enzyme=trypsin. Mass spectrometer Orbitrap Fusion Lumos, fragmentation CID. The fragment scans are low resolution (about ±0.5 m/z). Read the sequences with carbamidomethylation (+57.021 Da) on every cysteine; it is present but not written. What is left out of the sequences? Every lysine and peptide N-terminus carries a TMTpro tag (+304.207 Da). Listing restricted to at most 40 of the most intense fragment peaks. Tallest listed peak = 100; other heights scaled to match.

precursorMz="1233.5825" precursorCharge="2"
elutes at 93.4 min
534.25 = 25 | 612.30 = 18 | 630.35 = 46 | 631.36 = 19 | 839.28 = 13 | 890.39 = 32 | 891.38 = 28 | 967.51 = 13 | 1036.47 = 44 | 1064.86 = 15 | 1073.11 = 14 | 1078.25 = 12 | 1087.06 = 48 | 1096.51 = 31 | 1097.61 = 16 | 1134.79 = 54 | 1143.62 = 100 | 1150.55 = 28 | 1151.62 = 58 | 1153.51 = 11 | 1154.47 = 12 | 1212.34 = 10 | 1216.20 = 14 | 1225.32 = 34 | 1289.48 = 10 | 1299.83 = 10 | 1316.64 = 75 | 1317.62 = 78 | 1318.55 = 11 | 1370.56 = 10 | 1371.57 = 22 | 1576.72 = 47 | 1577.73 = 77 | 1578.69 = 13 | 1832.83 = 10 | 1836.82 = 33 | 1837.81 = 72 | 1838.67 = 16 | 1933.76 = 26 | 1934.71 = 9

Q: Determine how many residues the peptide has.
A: The peptide is 18 residues long.

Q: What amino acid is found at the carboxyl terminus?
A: Tyrosine (Y).

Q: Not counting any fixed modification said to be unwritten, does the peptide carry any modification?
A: The answer is no.

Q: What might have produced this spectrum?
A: NDTGFQEGYPYPYPHTLY
ID confidence: 0.99

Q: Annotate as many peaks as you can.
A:
- 534.25: b_2
- 612.30: y_5-H2O
- 630.35: y_5
- 631.36: y_5 iso1
- 839.28: b_5
- 890.39: y_7
- 967.51: b_6
- 1036.47: b_15++ or y_8-NH3
- 1096.51: b_7
- 1097.61: b_7 iso1
- 1150.55: y_9
- 1153.51: b_8
- 1316.64: b_9
- 1317.62: b_9 iso1
- 1370.56: y_11
- 1576.72: b_11
- 1836.82: b_13
- 1933.76: b_14
- 1934.71: b_14 iso1

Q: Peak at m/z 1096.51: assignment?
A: Identity of m/z 1096.51: b_7 - the first 7 residues (NDTGFQE), charge 1+.

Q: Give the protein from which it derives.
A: Large ribosomal subunit protein mL37 (MRPL37, Q9BZE1), residues 275 to 292.

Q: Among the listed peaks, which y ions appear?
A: y5, y7, y9 and y11.